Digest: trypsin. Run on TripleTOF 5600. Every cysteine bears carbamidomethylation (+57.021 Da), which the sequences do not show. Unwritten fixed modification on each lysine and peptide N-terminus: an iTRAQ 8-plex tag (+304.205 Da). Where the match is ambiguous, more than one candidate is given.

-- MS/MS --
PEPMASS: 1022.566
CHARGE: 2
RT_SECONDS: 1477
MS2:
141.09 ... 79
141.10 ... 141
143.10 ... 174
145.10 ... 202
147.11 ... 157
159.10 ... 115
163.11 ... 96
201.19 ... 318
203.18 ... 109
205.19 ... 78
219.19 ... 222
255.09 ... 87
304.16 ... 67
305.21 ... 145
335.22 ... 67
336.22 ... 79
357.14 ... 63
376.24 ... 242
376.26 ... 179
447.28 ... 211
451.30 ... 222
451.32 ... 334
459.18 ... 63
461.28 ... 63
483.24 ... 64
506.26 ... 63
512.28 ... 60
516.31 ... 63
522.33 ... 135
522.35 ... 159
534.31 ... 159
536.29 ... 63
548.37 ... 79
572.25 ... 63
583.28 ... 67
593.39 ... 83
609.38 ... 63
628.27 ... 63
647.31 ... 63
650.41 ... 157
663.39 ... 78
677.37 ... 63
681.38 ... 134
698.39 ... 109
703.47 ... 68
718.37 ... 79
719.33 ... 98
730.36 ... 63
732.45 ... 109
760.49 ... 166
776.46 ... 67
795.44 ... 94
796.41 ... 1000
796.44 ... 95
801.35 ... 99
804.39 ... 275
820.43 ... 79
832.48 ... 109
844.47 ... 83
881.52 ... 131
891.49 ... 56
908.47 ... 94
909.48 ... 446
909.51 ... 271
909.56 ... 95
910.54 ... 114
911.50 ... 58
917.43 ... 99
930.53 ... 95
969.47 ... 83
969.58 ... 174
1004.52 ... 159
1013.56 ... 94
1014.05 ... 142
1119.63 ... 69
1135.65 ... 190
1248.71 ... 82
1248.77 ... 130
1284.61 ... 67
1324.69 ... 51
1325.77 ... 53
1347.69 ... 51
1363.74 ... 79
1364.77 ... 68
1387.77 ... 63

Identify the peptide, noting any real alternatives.
AASFN[Deamidated]IIPSSTGAAK (confidence 98%)

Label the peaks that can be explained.
796.41 (b5), 909.48 (b6), 451.32 (y1), 376.24 (b1), 447.28 (b2), 1135.65 (y9), 534.31 (b3), 522.35 (y2), 650.41 (y4), 1014.05 (precursor-17^2+), 681.38 (b4), 1013.56 (precursor-18^2+), 593.39 (y3), 1363.74 (y11), 1119.63 (b8), 516.31 (b3-18), 891.49 (b6-18)

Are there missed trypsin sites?
Zero missed sites.

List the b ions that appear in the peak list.
b1, b2, b3, b4, b5, b6 and b8.

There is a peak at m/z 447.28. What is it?
At m/z 447.28 the ion is b2, which denotes the first 2 residues (AA), charge 1+.